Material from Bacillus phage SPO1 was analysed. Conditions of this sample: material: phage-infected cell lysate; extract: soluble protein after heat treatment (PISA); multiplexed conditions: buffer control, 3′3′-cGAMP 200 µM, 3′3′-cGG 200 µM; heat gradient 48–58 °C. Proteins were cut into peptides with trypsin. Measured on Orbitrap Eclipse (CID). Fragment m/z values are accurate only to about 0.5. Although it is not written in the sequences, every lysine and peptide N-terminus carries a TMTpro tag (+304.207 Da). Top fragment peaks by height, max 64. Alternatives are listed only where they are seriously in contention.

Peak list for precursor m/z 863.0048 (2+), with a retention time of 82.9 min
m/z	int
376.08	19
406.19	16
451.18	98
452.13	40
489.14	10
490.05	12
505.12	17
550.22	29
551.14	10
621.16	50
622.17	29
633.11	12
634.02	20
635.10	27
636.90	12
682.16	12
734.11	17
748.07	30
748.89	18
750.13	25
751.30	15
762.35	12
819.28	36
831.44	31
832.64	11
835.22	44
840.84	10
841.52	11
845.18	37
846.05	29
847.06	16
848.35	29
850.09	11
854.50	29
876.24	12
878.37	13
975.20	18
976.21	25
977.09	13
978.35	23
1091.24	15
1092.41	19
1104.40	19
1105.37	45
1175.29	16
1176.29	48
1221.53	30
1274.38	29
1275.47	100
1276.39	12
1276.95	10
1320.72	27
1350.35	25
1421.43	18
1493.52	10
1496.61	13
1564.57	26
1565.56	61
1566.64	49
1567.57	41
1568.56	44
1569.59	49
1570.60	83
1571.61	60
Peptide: TVENVQEAVK (confidence 99%)
Cleavages seen: 9 of 9
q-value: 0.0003
Observed mass: 1723.995 Da
Order not shown by the fragments: none
Annotation:
y1: 451.18
y2: 550.22
y3: 621.16
y4: 750.13
y5: 878.37
y6(2+): 489.14
y7: 1091.24
b1: 406.19
b2: 505.12
b3: 634.02
b4: 748.07
b6: 975.20
b7: 1104.40
b8: 1175.29
b9: 1274.38
y1 13C: 452.13
y2 13C: 551.14
b4 13C: 748.89
y4 13C: 751.30